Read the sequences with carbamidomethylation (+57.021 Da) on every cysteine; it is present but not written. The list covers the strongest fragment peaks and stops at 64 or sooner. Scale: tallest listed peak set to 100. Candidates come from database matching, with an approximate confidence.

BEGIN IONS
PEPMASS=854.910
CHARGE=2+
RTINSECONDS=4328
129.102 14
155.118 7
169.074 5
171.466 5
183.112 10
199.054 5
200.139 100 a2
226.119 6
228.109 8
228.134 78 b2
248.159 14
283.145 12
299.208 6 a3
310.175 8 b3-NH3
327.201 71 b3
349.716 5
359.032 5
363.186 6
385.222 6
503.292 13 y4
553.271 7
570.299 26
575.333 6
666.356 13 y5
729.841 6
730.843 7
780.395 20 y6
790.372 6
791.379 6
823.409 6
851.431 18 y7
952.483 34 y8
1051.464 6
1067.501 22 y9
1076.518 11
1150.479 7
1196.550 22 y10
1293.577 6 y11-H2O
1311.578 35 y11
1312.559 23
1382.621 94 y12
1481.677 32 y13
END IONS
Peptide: NLVADEDTANYNRIT (prob. 99%)
Molecular formula: C71H113N21O28
Intensity explained: 72%
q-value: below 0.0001
Protein match: Long-chain-fatty-acid--CoA ligase (BATR1942_12040, A0ABM5M014)
Residues: 548-562
Protein's organism: Bacillus atrophaeus

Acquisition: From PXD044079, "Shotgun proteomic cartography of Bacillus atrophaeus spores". Species: Bacillus atrophaeus ATCC 9372. Sample details: strain: ATCC 9372; material: spores; extract: SDS-PAGE single band, trypsin digest. Digestion: trypsin. Instrument used: Q Exactive HF.